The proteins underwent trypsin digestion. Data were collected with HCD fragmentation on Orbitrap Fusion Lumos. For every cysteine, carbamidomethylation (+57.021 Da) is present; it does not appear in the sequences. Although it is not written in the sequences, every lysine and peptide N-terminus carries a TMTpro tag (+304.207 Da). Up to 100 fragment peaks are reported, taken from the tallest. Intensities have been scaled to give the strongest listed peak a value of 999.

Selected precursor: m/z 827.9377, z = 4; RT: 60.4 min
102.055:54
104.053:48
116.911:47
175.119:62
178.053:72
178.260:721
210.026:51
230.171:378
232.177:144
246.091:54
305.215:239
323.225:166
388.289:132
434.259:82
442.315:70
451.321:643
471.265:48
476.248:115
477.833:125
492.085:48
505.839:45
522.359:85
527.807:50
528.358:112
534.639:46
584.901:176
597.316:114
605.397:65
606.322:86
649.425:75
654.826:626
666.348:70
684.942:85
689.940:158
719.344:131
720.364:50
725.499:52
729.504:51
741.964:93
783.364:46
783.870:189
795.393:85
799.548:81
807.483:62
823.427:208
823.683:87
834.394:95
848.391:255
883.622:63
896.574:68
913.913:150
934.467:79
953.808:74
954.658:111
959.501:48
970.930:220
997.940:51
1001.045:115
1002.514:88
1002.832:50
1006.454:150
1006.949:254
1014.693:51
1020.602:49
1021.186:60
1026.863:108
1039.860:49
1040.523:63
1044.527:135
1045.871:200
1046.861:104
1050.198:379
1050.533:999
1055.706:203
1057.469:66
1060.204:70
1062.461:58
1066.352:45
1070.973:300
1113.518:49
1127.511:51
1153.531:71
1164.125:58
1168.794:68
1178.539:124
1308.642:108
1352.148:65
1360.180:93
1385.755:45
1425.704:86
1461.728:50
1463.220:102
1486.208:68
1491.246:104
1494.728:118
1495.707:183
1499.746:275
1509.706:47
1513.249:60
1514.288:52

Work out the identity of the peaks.
  102.055 immonium E
  104.053 immonium M
  246.091 MN internal
  305.215 cleaved tag
  434.259 b1
  442.315 y2^2+
  451.321 y1
  476.248 b5^2+
  477.833 y3^2+
  528.358 y4^2+
  584.901 y5^2+
  597.316 b7^2+
  605.397 TAK internal
  649.425 y6^2+
  654.826 b8^2+
  666.348 b3
  684.942 y7^2+
  719.344 b9^2+
  741.964 y8^2+
  783.870 b10^2+
  795.393 b4
  807.483 y9^2+
  823.427 precursor-H2O^4+
  823.683 precursor-NH3^4+
  848.391 b11^2+
  883.622 y2
  913.913 b12^2+
  934.467 b5-NH3
  954.658 y3
  970.930 b13^2+
  997.940 b14-NH3^2+
  1001.045 y12^2+
  1006.454 b14^2+
  1006.949 b14^2+ isotope
  1055.706 y4
  1062.461 b15-NH3^2+
  1070.973 b15^2+
  1127.511 b16^2+
  1168.794 y5
  1308.642 b8

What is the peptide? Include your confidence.
- EMTERLEDEEEMNAELTAKK - high, 99%